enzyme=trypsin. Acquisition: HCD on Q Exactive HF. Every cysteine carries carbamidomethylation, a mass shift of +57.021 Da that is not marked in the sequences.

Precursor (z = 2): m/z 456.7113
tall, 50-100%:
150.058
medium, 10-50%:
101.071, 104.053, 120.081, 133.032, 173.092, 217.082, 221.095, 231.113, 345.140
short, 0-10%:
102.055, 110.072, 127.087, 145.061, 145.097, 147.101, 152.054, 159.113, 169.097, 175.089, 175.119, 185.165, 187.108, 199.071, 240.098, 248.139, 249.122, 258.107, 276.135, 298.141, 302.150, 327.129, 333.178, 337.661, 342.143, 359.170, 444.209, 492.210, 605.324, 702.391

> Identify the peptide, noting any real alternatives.
VSEQFTAM
Posterior probability: 0.95

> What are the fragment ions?
mz,ion
150.058,y1
104.053,imm(M)
120.081,imm(F)
221.095,y2
345.140,internal SEQ
173.092,internal TA
217.082,internal SE
231.113,internal FT-H2O
101.071,imm(Q)
240.098,internal EQ-H2O
258.107,internal EQ
444.209,b4
187.108,b2
102.055,imm(E)
159.113,a2
298.141,b3-H2O
276.135,internal QF
145.097,internal TA-CO
327.129,internal SEQ-H2O
199.071,internal SE-H2O
248.139,internal QF-CO
169.097,b2-H2O
249.122,internal FT
492.210,internal SEQF